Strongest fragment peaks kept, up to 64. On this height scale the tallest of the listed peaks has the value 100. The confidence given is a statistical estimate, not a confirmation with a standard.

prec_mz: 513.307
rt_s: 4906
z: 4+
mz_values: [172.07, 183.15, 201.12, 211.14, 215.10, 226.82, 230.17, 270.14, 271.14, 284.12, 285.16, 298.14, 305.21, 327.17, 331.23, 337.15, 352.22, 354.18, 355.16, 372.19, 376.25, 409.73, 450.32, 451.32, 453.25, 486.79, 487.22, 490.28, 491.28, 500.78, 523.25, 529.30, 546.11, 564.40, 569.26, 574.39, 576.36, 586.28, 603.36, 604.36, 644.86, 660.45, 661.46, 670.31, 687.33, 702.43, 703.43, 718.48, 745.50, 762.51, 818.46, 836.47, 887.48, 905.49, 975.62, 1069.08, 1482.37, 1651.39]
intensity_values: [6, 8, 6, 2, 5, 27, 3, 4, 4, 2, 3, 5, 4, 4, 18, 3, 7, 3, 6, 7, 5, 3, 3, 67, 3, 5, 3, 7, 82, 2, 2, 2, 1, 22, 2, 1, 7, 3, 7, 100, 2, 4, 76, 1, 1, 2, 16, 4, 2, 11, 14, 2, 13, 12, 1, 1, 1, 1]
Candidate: (+304.21)-ADLVDSLGNVTPIK(+304.21) - 99%
Modifications: a TMTpro tag on the N-terminus and a TMTpro tag on K14; Elemental formula: C79[13C]14H158N18[15N]4O28; Monoisotopic mass: 2049.1967 Da; Backbone bonds with an ion: 11 of 13; Protein match: Uncharacterized protein (Bd2212, Q6ML11); Residues: 197-210; Precursor neutral mass: 2049.199 Da; Order not fixed by the main ion series: L7-G8, N9-V10
Assigned peaks: y1 (451.32), y2 (564.40), y3 (661.46), y3²⁺ (331.23), y4 (762.51), y6 (975.62), b1 (376.25), b2 (491.28), b3 (604.36), b4 (703.43), b5 (818.46), b6 (905.49), b6-H2O (887.48), a3 (576.36), int GN (172.07), int PI-CO (183.15), int SL (201.12), int PI (211.14), int VD (215.10), int GNV (271.14), int LGN (285.16), int SLGN (372.19), cleaved tag (305.21)

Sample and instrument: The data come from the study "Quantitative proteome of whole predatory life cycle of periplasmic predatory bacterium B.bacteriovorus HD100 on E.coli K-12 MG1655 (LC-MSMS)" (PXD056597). The sample derives from Bdellovibrio bacteriovorus HD100. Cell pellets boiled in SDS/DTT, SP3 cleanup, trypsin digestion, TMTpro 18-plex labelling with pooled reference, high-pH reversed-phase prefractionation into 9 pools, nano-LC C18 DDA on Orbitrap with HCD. Sample details: strain: HD100 and K-12 MG1655; material: cell pellet; genotype: wild type; medium: Ca/HEPES buffer. Peptides were produced with trypsin as the protease. The instrument in this experiment was Orbitrap Fusion Lumos.